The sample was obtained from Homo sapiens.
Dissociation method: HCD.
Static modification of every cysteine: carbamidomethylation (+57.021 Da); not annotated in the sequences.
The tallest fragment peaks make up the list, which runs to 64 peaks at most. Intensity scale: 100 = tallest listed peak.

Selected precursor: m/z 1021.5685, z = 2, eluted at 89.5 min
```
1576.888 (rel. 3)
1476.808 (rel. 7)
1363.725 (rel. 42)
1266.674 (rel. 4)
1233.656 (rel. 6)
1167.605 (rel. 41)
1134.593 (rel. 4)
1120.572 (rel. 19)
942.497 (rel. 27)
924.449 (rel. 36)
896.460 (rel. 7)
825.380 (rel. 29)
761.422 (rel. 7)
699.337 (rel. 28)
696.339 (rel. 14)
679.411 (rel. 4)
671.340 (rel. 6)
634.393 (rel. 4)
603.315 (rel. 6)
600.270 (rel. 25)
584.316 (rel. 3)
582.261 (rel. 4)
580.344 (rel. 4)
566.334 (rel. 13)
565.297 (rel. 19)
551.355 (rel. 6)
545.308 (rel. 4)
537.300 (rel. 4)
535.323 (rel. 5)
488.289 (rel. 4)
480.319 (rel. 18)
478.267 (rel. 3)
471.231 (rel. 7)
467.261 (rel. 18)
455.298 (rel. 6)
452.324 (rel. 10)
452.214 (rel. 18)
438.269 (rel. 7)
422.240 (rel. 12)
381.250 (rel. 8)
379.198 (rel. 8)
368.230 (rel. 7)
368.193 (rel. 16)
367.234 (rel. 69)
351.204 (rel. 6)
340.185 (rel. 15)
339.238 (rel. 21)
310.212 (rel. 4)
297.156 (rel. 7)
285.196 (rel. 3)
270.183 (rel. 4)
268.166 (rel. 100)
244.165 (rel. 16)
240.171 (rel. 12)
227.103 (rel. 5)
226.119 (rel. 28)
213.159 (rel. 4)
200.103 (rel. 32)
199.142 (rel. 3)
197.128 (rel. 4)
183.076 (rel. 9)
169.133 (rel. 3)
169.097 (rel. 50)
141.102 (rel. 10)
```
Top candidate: AQPAVVLPVPQPEIMEVPK
How sure: 99%
Formula: C94H156N22O26S
Calculated mass: 2041.1282 Da
Mass error: -2.8 ppm
Matched intensity: 61%
Bond coverage: 11 of 18
Organism: Homo sapiens
Measured neutral mass: 2041.122 Da
Order not fixed by the main ion series: A1-Q2, P10-Q11, P12-I14, M15-V17, P18-K19
Fragment matches:
- b2-NH3, 183.076
- b2, 200.103
- y2, 244.165
- int PAV, 268.166
- int AVV, 270.183
- b3, 297.156
- int VLP, 310.212
- int PEI, 340.185
- int PAVV, 367.234
- b4, 368.193
- int PVPQ, 422.240
- int PQPE, 452.214
- b5, 467.261
- int PAVVL, 480.319
- int PQPEI, 565.297
- b6, 566.334
- int PEIME, 600.270
- y5, 603.315
- b7, 679.411
- int PQPEIM, 696.339
- int PEIMEV, 699.337
- y8, 942.497
- y10, 1167.605
- y11, 1266.674
- y12, 1363.725
- y13, 1476.808